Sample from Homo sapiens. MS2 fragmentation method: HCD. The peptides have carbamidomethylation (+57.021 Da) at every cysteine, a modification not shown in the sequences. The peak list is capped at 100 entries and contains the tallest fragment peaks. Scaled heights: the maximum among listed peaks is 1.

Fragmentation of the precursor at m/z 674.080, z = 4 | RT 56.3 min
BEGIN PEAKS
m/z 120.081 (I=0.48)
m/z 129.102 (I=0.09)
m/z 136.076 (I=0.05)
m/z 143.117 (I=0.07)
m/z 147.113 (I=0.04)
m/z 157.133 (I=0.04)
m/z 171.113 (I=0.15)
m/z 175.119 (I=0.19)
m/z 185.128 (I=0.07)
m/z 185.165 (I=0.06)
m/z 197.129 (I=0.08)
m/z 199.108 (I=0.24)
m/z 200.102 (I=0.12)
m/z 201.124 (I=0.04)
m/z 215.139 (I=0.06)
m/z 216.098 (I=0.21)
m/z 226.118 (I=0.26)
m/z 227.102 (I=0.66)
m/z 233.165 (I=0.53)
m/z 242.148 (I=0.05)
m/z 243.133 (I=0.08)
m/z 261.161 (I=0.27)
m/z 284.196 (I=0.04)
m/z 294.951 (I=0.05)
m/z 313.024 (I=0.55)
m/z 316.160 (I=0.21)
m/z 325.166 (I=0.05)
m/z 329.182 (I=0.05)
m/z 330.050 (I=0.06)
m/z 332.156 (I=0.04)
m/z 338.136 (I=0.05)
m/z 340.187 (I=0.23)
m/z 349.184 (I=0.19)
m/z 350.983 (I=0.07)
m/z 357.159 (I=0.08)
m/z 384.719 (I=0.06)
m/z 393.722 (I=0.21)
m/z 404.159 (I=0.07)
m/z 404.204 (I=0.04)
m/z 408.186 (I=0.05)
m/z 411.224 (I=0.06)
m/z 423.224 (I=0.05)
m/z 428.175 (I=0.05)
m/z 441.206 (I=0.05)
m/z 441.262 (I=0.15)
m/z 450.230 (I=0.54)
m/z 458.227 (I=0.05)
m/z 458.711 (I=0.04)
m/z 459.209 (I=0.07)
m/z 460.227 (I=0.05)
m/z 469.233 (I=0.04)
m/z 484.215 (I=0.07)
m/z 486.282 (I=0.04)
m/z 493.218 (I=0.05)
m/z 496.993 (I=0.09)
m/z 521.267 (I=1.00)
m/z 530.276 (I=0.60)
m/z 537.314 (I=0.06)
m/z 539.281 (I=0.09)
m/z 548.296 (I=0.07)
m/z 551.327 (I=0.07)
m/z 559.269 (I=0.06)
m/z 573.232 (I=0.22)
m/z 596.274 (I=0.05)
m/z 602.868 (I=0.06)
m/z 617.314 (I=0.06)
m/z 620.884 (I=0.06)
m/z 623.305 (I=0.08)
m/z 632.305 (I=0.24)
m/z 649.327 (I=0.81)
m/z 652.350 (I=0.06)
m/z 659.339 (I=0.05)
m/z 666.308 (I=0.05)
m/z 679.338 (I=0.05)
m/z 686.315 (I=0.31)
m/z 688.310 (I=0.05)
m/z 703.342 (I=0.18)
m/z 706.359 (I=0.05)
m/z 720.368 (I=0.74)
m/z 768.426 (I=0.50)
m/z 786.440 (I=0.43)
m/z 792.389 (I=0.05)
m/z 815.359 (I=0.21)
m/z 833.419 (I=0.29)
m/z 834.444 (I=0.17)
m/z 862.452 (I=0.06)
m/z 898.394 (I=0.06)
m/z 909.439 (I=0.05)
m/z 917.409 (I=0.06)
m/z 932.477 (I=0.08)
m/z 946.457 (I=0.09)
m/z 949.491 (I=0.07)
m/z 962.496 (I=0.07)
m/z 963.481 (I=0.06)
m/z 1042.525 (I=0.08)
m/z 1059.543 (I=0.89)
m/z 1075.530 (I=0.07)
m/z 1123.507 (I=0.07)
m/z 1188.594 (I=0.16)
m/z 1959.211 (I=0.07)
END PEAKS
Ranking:
- LFPQMSEIETSQ[Deamidated]LEPEIAQATSSR, probability 65%
- LFPQ[Deamidated]MSEIETSQLEPEIAQATSSR, probability 20%
- LFPQMSEIETSQLEPEIAQATSSR with an M+1 precursor, probability 10%
Taxon: Homo sapiens
Annotated peaks for the first candidate: 521.267 -> y(5); 1059.543 -> y(10); 649.327 -> y(6); 720.368 -> y(7); 227.102 -> internal EP; 530.276 -> y(10) 2+; 450.230 -> y(4); 233.165 -> a(2); 120.081 -> imm. F; 686.315 -> internal PQMSEI; 261.161 -> b(2); 226.118 -> internal PQ; 632.305 -> y(6)-NH3; 199.108 -> internal EP-CO; 340.187 -> internal LEP; 573.232 -> internal PQMSE; 316.160 -> y(6)-H2O 2+; 349.184 -> y(3); 175.119 -> y(1); 703.342 -> y(7)-NH3; 1188.594 -> y(11); 200.102 -> internal AQ; 539.281 -> internal PEIAQ; 946.457 -> b(8); 243.133 -> internal EI; 1042.525 -> y(10)-NH3; 357.159 -> internal PQM; 459.209 -> internal SEIE; 962.496 -> y(9); 185.128 -> internal IA; 1075.530 -> b(9); 411.224 -> internal PEIA; 215.139 -> internal EI-CO; 617.314 -> b(5); 325.166 -> y(6) 2+; 332.156 -> y(3)-NH3; 469.233 -> internal Q[Deamidated]LEP; 157.133 -> internal IA-CO